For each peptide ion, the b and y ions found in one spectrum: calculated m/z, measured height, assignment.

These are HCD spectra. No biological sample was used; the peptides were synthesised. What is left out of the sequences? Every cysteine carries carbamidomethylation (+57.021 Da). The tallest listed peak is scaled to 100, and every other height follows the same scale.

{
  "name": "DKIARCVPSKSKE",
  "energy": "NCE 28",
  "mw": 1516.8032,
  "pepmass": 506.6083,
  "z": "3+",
  "productMz": [637.85,675.37,581.31,422.23,338.19,244.13,685.88,148.06,578.31,843.45,357.21,363.19,276.16,372.69,621.83,470.76,491.28,545.79,744.38,514.27,774.44],
  "y": [100,54,46,31,23,15,13,10,10,9,7,5,4,4,4,3,3,2,2,1,1],
  "ann": ["y11++","y6","y10++","b7++","y6++","b2","b12++","y1","y5","b7","b3","y3","y2","b6++","b11++","b8++","y4","y9++","b6","b9++","y7"]
}

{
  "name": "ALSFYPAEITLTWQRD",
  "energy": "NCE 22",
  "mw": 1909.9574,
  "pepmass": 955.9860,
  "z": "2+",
  "productMz": [1329.68,582.29,665.34,746.88,705.33,919.46,604.28,419.23,863.93,1032.55,1492.74,272.16,418.20,818.42,992.51,820.41,1161.59,879.42,889.47,1232.63,185.13,290.15,920.47,1206.64,679.34,750.38,1093.56,1307.69,1639.81],
  "y": [100,30,24,18,16,14,10,9,9,9,9,6,6,6,6,5,5,4,4,4,3,3,3,3,2,2,2,2,1],
  "ann": ["y11","b5","y11++","y12++","y5","y7","y4","b4","y14++","y8","y12","b3","y3","y6","b9","y13++","y9","b8","b15++","y10","b2","y2","y15++","b11","b6","b7","b10","b12","y13"]
}

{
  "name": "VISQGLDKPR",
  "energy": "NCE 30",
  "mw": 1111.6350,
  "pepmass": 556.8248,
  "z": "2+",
  "productMz": [900.49,450.75,685.40,213.16,507.29,400.27,272.17,813.46,515.29,175.12,407.23,628.38,300.19,713.38,343.20,428.25,485.27,1013.57,841.48],
  "y": [100,84,40,32,30,21,12,12,10,7,7,6,5,4,3,2,2,2,1],
  "ann": ["y8","y8++","y6","b2","y9++","y3","y2","y7","y4","y1","y7++","y5","b3","b7","y6++","b4","b5","y9","b8"]
}

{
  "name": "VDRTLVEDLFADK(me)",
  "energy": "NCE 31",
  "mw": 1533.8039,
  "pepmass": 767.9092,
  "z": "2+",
  "productMz": [660.86,928.47,607.34,161.13,1374.69,347.19,276.16,1041.56,1164.61,494.26,371.20,813.45,851.41,950.48,722.37,1188.63,1259.66,1063.57,464.74,684.40,472.25,585.34,521.28,718.38],
  "y": [100,62,48,39,38,17,16,16,16,12,11,11,11,11,10,10,10,7,5,5,3,2,1,1],
  "ann": ["y11++","b8","y5","y1","b12","y3","y2","b9","y10","y4","b3","b7","y7","y8","y6","b10","b11","y9","b8++","b6","b4","b5","b9++","y12++"]
}

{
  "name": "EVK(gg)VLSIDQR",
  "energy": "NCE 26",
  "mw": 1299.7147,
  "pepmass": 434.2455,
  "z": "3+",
  "productMz": [618.32,418.20,303.18,531.29,731.40,342.21,536.81,266.15,229.12,309.66,570.32,471.26,770.44,175.12,366.21,442.27,683.41,209.61,830.47],
  "y": [100,65,58,34,16,12,9,6,5,5,5,4,4,3,3,2,2,1,1],
  "ann": ["y5","y3","y2","y4","y6","b5++","y8++","y4++","b2","y5++","b4","b3","b6","y1","y6++","b7++","b5","y3++","y7"]
}

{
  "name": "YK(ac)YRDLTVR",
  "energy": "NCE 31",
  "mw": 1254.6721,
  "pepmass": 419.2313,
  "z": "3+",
  "productMz": [546.81,461.76,175.12,603.35,375.24,488.32,380.23,334.18,274.19,384.69,768.37,327.17],
  "y": [100,90,23,10,8,8,5,4,3,2,2,1],
  "ann": ["y8++","y7++","y1","y5","y3","y4","y6++","b2","y2","b5++","b5","b4++"]
}

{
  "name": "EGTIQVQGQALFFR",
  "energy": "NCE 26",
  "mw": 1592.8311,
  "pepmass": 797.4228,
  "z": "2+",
  "productMz": [966.52,1065.58,838.46,1193.64,469.26,288.12,322.19,653.38,582.34,628.33,529.26,175.12,781.44,401.20,597.32,653.87,756.39,1306.73,483.76,1012.51],
  "y": [100,75,68,56,25,22,15,15,12,12,11,9,8,7,7,6,6,4,2,2],
  "ann": ["y8","y9","y7","y10","y3","b3","y2","y5","y4","b6","b5","y1","y6","b4","y10++","y11++","b7","y11","y8++","b10"]
}

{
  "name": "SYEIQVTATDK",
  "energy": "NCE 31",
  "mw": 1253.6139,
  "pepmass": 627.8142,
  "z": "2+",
  "productMz": [251.10,1004.53,762.40,875.48,380.15,535.27,634.34,434.22,363.19,262.14,493.23,147.11,438.25,584.30,621.29,720.36],
  "y": [100,93,84,83,79,65,64,24,21,11,10,7,2,2,2,2],
  "ann": ["b2","y9","y7","y8","b3","y5","y6","y4","y3","y2","b4","y1","y8++","y10++","b5","b6"]
}

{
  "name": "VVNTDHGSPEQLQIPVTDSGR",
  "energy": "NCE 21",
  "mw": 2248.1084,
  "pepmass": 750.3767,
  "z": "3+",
  "productMz": [731.37,703.34,759.88,366.19,639.31,582.77,844.45,810.37,972.51,1518.75,1164.53,422.73,535.25,1277.61,1405.67,1036.47,199.14,434.20,634.32,720.38,1025.99,1085.59,319.17,486.76,543.30],
  "y": [100,49,38,28,15,12,12,8,7,7,6,5,4,4,4,3,2,2,2,2,2,2,1,1,1],
  "ann": ["y7","b13++","b14++","y7++","b12++","b11++","y8","b8","y9","b14","b11","y8++","y5","b12","b13","b10","b2","y4","y6","y13++","y19++","y10","y3","y9++","y10++"]
}

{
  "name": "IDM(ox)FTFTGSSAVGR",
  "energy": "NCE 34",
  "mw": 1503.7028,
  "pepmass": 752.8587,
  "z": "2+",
  "productMz": [881.45,734.38,982.50,633.33,376.15,1129.56,232.14,229.12,576.31,175.12,489.28,331.21,402.25,523.22,624.27,1391.63,1276.60,771.34],
  "y": [100,96,87,72,53,49,25,23,16,14,14,10,9,4,4,3,2,1],
  "ann": ["y9","y8","y10","y7","b3","y11","y2","b2","y6","y1","y5","y3","y4","b4","b5","y13","y12","b6"]
}

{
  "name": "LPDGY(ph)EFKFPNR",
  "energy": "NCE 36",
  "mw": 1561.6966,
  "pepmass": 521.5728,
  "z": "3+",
  "productMz": [386.21,533.28,676.79,661.38,619.27,808.45,175.12,725.31,937.49,1237.54,289.16,1352.57,590.76,193.61,211.14,331.19,404.73,267.15,755.26,1180.52],
  "y": [100,84,31,28,27,21,19,15,13,6,5,5,4,3,3,3,3,2,1,1],
  "ann": ["y3","y4","y10++","y5","y9++","y6","y1","y11++","y7","y9","y2","y10","y8++","y3++","b2","y5++","y6++","y4++","b6","y8"]
}

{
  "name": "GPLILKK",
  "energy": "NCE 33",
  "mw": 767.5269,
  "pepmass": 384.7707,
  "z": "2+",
  "productMz": [155.08,275.21,614.46,501.38,388.29,147.11,268.17,356.26,381.25],
  "y": [100,63,60,59,47,43,37,23,7],
  "ann": ["b2","y2","y5","y4","y3","y1","b3","y6++","b4"]
}

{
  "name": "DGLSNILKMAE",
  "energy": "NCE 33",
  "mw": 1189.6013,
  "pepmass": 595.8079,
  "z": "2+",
  "productMz": [148.06,591.32,478.23,219.10,286.14,905.48,600.30,704.40,972.52,818.44,173.06,713.38,373.17,350.14,487.21,841.48,1043.56],
  "y": [100,95,93,58,52,51,32,26,25,23,22,21,20,19,14,8,7],
  "ann": ["y1","y5","y4","y2","b3","y8","b6","y6","b9","y7","b2","b7","b4","y3","b5","b8","b10"]
}